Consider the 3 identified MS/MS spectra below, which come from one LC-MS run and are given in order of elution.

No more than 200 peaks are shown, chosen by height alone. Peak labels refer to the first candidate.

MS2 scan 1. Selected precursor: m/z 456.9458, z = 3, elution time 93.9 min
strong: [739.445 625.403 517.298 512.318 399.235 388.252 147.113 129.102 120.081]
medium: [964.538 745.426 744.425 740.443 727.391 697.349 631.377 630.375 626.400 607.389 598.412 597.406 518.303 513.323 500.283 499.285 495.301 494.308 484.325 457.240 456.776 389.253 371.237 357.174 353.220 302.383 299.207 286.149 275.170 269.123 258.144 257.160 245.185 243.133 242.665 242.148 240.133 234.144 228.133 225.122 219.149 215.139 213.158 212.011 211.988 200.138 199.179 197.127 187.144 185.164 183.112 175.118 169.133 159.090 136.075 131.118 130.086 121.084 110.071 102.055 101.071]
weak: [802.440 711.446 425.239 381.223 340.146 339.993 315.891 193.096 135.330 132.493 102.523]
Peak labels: 101.071: immonium Q, 102.055: a1, 129.102: y1-H2O, 130.086: y1-NH3, 147.113: y1, 200.138: int(LN-CO), 215.139: int(LE-CO), 225.122: int(LE-H2O), 228.133: int(LN), 242.148: int(LQ), 243.133: int(LE), 257.160: y2-H2O, 258.144: y2-NH3, 269.123: b2-NH3, 275.170: y2, 286.149: b2, 357.174: int(NLE), 371.237: a3, 381.223: b3-H2O, 388.252: y3, 389.253: y3 isotope, 399.235: b3, 484.325: a4, 494.308: b4-H2O, 499.285: y4-H2O, 500.283: y4-H2O isotope, 512.318: b4, 513.323: b4 isotope, 517.298: y4, 518.303: y4 isotope, 597.406: a5, 598.412: a5 isotope, 607.389: b5-H2O, 625.403: b5, 626.400: b5 isotope, 630.375: y5, 631.377: y5 isotope, 711.446: a6, 727.391: y6-NH3, 739.445: b6, 740.443: b6 isotope, 744.425: y6, 745.426: y6 isotope, 964.538: b8-NH3
Best hit: ERLLLNLELQK
How sure: almost certain
Error: +1.4 ppm
Matched intensity: 73%
Stretches of unproven order: E1-R2

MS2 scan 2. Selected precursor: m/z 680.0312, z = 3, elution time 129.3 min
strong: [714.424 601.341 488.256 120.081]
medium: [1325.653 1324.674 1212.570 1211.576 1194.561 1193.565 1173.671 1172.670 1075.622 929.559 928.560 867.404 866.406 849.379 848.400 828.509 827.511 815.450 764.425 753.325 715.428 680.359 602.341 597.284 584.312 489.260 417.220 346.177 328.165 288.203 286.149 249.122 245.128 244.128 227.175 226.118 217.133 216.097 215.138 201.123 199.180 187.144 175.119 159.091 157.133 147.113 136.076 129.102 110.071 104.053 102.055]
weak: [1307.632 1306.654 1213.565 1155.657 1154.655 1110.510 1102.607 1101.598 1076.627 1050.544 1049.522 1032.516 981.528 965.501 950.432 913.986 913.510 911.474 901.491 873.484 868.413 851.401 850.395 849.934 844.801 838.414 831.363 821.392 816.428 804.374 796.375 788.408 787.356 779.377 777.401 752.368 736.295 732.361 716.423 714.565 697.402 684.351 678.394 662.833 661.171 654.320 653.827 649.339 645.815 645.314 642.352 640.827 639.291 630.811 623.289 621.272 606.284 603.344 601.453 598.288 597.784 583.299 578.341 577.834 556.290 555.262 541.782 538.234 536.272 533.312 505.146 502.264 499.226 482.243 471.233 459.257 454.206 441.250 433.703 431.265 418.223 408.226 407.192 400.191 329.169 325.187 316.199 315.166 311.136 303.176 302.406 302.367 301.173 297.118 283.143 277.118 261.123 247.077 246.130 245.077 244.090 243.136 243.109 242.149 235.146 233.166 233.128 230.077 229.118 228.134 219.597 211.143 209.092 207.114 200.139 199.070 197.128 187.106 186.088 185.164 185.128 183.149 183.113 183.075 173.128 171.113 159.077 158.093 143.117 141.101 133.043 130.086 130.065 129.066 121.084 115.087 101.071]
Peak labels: 101.071: immonium Q, 104.053: immonium M, 120.081: immonium F, 121.084: immonium F isotope, 136.076: immonium Y, 157.133: int(LA-CO), 158.093: y1-NH3, 175.119: y1, 183.149: int(LP-CO), 185.128: int(LA), 186.088: int(AN), 187.144: int(TL-CO), 197.128: int(TL-H2O), 199.180: int(LI-CO), 200.139: int(NL-CO), 211.143: int(LP), 215.138: int(TL), 216.097: int(TN), 217.133: int(PF-CO), 226.118: b2-H2O, 227.175: int(LI), 228.134: int(NL), 243.109: int(NQ), 244.128: b2, 245.128: int(PF), 246.130: int(PF) isotope, 249.122: int(FT), 286.149: y2-NH3, 301.173: y5++, 303.176: y2, 311.136: b5-H2O++, 325.187: int(NLP), 328.165: int(PFT-H2O), 329.169: int(PFT-H2O) isotope, 346.177: int(PFT), 400.191: y3-NH3, 407.192: b3, 417.220: y3, 418.223: y3 isotope, 433.703: b7++, 459.257: int(LPFT), 471.233: y4-NH3, 488.256: y4, 489.260: y4 isotope, 538.234: b4, 577.834: y10-H2O++, 578.341: y10-H2O++ isotope, 584.312: y5-NH3, 597.284: b10-H2O++, 597.784: b10-H2O++ isotope, 598.288: b10-H2O++ 2nd isotope, 601.341: y5, 602.341: y5 isotope, 603.344: y5 2nd isotope, 606.284: b10++, 621.272: b5-H2O, 639.291: b5, 653.827: b11-H2O++, 654.320: b11-NH3++, 662.833: b11++, 697.402: y6-NH3, 714.424: y6, 715.428: y6 isotope, 716.423: y6 2nd isotope, 736.295: b6-NH3, 753.325: b6, 827.511: y7, 828.509: y7 isotope, 838.414: a7, 848.400: b7-H2O, 849.379: b7-NH3, 850.395: b7-NH3 isotope, 851.401: b7-NH3 2nd isotope, 866.406: b7, 867.404: b7 isotope, 868.413: b7 2nd isotope, 928.560: y8, 929.559: y8 isotope, 1075.622: y9, 1076.627: y9 isotope, 1110.510: b9, 1154.655: y10-H2O, 1155.657: y10-NH3, 1172.670: y10, 1173.671: y10 isotope, 1193.565: b10-H2O, 1194.561: b10-H2O isotope, 1211.576: b10, 1212.570: b10 isotope, 1213.565: b10 2nd isotope, 1306.654: b11-H2O, 1307.632: b11-NH3, 1324.674: b11
Best hit: DKYMTNLPFTLILANQR
How sure: almost certain
Error: +0.0 ppm
Matched intensity: 72%
Stretches of unproven order: D1-K2

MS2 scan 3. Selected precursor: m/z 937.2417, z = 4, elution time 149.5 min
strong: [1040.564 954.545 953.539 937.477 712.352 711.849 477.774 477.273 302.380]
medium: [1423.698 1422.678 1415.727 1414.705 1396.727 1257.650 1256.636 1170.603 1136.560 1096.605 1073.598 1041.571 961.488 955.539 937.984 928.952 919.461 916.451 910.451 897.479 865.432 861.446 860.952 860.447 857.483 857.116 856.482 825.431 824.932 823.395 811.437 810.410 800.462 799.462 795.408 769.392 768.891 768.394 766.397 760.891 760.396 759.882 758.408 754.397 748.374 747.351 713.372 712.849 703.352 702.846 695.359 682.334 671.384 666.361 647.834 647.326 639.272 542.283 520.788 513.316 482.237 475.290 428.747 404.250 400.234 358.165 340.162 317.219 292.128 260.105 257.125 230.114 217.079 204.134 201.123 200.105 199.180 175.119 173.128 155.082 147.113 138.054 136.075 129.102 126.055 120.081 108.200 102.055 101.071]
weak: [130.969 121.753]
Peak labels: 101.071: immonium Q, 102.055: immonium E, 129.102: y1-H2O, 136.075: immonium Y, 147.113: y1, 155.082: int(PG), 173.128: a2, 200.105: int(AQ), 201.123: b2, 204.134: y2, 217.079: int(SE), 230.114: int(QT), 257.125: int(QQ), 292.128: int(YQ), 317.219: y3, 358.165: int(LDE), 400.234: y9++, 404.250: y4, 428.747: y10++, 475.290: y5, 477.273: y11++, 477.774: y11++ isotope, 520.788: y12++, 639.272: b5, 647.326: b11++, 647.834: b11++ isotope, 702.846: b12-H2O++, 703.352: b12-NH3++, 711.849: b12++, 712.352: b12++ isotope, 712.849: b12++ 2nd isotope, 759.882: b13-NH3++, 760.396: b13-NH3++ isotope, 760.891: b13-NH3++ 2nd isotope, 768.394: b13++, 768.891: b13++ isotope, 769.392: b13++ 2nd isotope, 795.408: a7, 799.462: y9, 800.462: y9 isotope, 823.395: b7, 824.932: b14++, 825.431: b14++ isotope, 856.482: y10, 857.483: y10 isotope, 860.447: b15++, 860.952: b15++ isotope, 861.446: b15++ 2nd isotope, 953.539: y11, 954.545: y11 isotope, 955.539: y11 2nd isotope, 1040.564: y12, 1041.571: y12 isotope, 1256.636: y14, 1257.650: y14 isotope, 1396.727: y16-H2O, 1414.705: y16, 1415.727: y16 isotope, 1422.678: b12, 1423.698: b12 isotope
Best hit: TVYQM(+15.99)ALNKLDEILAAAQQTISASESPGPGGLASLGK
How sure: almost certain
Error: +3.5 ppm
Matched intensity: 71%
Stretches of unproven order: T1-V2, Y3-M5, A6-L7, N8-D11, A16-I21, S22-A23, S24-E25, P29-L32

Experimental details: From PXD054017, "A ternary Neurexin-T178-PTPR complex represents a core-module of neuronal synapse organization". The study's record names Mus musculus and Rattus norvegicus. Digestion was done with trypsin. Fragmentation | HCD.